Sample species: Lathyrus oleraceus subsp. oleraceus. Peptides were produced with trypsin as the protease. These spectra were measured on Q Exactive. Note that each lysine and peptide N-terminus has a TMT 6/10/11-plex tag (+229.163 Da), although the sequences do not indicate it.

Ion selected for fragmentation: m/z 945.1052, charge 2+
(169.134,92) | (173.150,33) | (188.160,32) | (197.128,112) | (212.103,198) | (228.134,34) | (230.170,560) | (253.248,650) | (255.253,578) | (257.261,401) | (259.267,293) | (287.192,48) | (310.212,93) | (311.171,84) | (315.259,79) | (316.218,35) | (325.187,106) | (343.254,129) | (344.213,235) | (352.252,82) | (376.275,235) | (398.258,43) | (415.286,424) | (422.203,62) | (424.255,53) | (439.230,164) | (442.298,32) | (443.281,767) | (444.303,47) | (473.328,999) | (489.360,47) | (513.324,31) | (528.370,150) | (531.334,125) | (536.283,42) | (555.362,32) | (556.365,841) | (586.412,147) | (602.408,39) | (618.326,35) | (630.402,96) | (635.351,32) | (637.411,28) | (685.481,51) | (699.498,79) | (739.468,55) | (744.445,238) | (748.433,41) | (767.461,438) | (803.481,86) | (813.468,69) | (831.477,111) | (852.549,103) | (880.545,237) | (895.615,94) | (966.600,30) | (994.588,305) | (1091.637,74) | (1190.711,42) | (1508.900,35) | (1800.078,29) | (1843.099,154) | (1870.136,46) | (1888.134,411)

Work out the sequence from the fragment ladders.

Precursor at m/z 945.1052 and 2+, hence neutral mass 1888.196 Da.

The y ladder begins at 19.018 (water plus a proton) and is read from the C-terminus:
y1 376.275: +357.257 = K(+229.16)
y2 473.328: +97.053 = P
y3 586.412: +113.084 = L/I
y4 699.498: +113.086 = L/I
y6 895.615: +196.117 = a gap (could be P + V, in either order)
Delta mass, final y ion to intact peptide (MH+): 993.59 = an unread stretch

Stepping through the b ions from the N-terminus, beginning from a proton (1.007):
b1 287.192: +286.185 = G with the terminal +229.16
b2 344.213: +57.021 = G
b3 443.281: +99.068 = V
b4 556.365: +113.084 = L/I
b6 767.461: +211.096 = a gap (could be N + P, in either order)
b7 880.545: +113.084 = L/I
b8 994.588: +114.043 = N
b9 1091.637: +97.049 = P
b10 1190.711: +99.074 = V

Putting the steps together: GGVL{211.096}LNPVLLPK. This is not a full sequence. L stands for leucine or isoleucine, which have the same mass.

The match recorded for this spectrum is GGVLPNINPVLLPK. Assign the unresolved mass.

PN weighs 211.096, for the gap of 211.096.
Whole peptide: calculated 1888.192 Da, measured 1888.196.

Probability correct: 0.99
Identified fragments: int PV-CO (169.134), int PV (197.128), int PN (212.103), int NI (228.134), tag ion (230.170), b1 (287.192), int VLP (310.212), int NPV (311.171), a2 (316.218), int LPN (325.187), b2 (344.213), y1 (376.275), a3 (415.286), int VLPN (424.255), int PNIN (439.230), b3 (443.281), y2 (473.328), a4 (528.370), int PNINP (536.283), b4 (556.365), y3 (586.412), int PNINPV (635.351), y4 (699.498), a6 (739.468), b6 (767.461), a7 (852.549), b7 (880.545), y6 (895.615), b8 (994.588), b9 (1091.637), b10 (1190.711)